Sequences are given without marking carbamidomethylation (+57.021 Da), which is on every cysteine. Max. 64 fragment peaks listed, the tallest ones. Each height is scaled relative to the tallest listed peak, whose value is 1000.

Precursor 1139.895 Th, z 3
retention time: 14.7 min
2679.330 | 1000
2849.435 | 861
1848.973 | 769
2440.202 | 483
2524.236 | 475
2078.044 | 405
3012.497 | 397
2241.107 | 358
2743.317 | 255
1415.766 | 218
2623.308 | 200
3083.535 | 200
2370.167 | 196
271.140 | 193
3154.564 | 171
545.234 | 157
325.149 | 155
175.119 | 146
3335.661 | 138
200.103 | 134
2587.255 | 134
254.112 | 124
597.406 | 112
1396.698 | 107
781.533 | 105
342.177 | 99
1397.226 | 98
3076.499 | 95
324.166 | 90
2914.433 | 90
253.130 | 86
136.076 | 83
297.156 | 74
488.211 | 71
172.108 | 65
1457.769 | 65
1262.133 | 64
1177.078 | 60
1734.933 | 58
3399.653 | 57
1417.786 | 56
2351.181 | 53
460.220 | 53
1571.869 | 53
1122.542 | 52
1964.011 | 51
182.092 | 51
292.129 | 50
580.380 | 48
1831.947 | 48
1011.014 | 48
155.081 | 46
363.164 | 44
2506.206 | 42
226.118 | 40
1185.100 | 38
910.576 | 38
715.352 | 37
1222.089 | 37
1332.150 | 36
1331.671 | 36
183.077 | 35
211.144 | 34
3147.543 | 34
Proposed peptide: QAAAYGLGVM[Oxidation]AQYGGDNYRPFCTEALPLLVR - near certain, 99%
PTMs: oxidation on M10
Formula: C152H233N41O45S2
Matched intensity: 78%
Bond coverage: 18 of 30
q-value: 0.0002
Observed mass: 3416.663 Da
Residues the ladder does not order: Q1-A2, Y5-L7, G8-V9, A11-Q12, P20-T23, A25-L26, P27-V30
Explained peaks:
2679.330 | 1000 = y24-CH4SO+
2849.435 | 861 = y26-CH4SO+
1848.973 | 769 = y15+
2440.202 | 483 = y21+
2524.236 | 475 = n/a
2078.044 | 405 = y18+
3012.497 | 397 = y27-CH4SO+
2241.107 | 358 = y19+
2743.317 | 255 = y24+
1415.766 | 218 = y12+
2623.308 | 200 = n/a
3083.535 | 200 = y28-CH4SO+
2370.167 | 196 = n/a
271.140 | 193 = b3+
3154.564 | 171 = y29-CH4SO+
545.234 | 157 = b6-NH3+
325.149 | 155 = b4-NH3+
175.119 | 146 = y1+
3335.661 | 138 = n/a
200.103 | 134 = b2+
2587.255 | 134 = y22+
254.112 | 124 = b3-NH3+
597.406 | 112 = y5+
1396.698 | 107 = n/a
781.533 | 105 = y7+
342.177 | 99 = b4+
1397.226 | 98 = n/a
3076.499 | 95 = y27+
324.166 | 90 = b4-H2O+
2914.433 | 90 = n/a
253.130 | 86 = b3-H2O+
136.076 | 83 = imm. Y
297.156 | 74 = n/a
488.211 | 71 = b5-NH3+
172.108 | 65 = a2+
1457.769 | 65 = n/a
1262.133 | 64 = n/a
1177.078 | 60 = n/a
1734.933 | 58 = y14+
3399.653 | 57 = n/a
1417.786 | 56 = n/a
2351.181 | 53 = n/a
460.220 | 53 = n/a
1571.869 | 53 = y13+
1122.542 | 52 = n/a
1964.011 | 51 = y16+
182.092 | 51 = b2-H2O+
292.129 | 50 = QY internal
580.380 | 48 = y5-NH3+
1831.947 | 48 = y15-NH3+
1011.014 | 48 = y17++
155.081 | 46 = n/a
363.164 | 44 = AQY internal
2506.206 | 42 = n/a
226.118 | 40 = n/a
1185.100 | 38 = n/a
910.576 | 38 = y8+
715.352 | 37 = n/a
1222.089 | 37 = n/a
1332.150 | 36 = n/a
1331.671 | 36 = n/a
183.077 | 35 = b2-NH3+
211.144 | 34 = LP internal
3147.543 | 34 = y28+

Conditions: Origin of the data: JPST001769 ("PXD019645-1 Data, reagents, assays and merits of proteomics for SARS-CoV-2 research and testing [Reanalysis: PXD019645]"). The enzyme used for digestion was trypsin. The instrument in this experiment was Orbitrap Fusion Lumos.